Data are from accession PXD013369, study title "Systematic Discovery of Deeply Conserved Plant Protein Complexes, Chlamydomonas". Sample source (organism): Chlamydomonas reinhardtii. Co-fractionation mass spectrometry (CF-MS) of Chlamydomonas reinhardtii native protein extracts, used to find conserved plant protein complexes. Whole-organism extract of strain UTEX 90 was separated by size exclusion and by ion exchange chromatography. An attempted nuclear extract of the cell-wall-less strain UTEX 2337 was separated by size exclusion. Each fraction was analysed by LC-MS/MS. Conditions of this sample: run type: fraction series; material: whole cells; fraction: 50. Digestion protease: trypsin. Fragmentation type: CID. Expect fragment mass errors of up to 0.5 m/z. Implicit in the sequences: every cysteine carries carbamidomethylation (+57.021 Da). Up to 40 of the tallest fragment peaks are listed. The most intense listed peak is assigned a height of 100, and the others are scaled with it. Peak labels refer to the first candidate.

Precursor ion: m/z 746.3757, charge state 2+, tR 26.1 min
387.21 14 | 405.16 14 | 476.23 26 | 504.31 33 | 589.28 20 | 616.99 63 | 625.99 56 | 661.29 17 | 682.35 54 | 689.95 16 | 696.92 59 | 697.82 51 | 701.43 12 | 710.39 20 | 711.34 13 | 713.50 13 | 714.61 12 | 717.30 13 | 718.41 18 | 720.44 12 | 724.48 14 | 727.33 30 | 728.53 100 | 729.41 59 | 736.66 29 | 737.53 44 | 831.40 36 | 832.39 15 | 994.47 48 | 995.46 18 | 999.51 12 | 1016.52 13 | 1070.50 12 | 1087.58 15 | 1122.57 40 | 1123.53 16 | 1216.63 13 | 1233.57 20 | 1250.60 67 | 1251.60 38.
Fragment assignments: y3 at 405.16 | y4 at 476.23 | y5 at 589.28 | y6 at 717.30 | y7 at 831.40 | y8 at 994.47 | y9 at 1122.57 | y10 at 1250.60 | y10^2 at 625.99 | y11^2 at 689.95 | b5 at 661.29 | b8 at 1016.52 | b9 at 1087.58 | b10 at 1216.63 | y3-18 at 387.21 | y10-17 at 1233.57 | b8-17 at 999.51 | b9-17 at 1070.50 | prec-18^2 at 737.53 | y7 13C at 832.39 | y8 13C at 995.46 | y9 13C at 1123.53 | y10 13C at 1251.60
Candidate peptides:
1. LQQQYNQLAEEK - 99%
Modified residues: none | Formula: C64H102N18O23 | Monoisotopic mass: 1490.7365 Da | Error: +0.2 ppm | Explained intensity: 50% | Backbone bonds with an ion: 10 of 11 | Species: Chlamydomonas reinhardtii | Measured neutral mass: 1490.737 Da | Order not fixed by the main ion series: E11-K12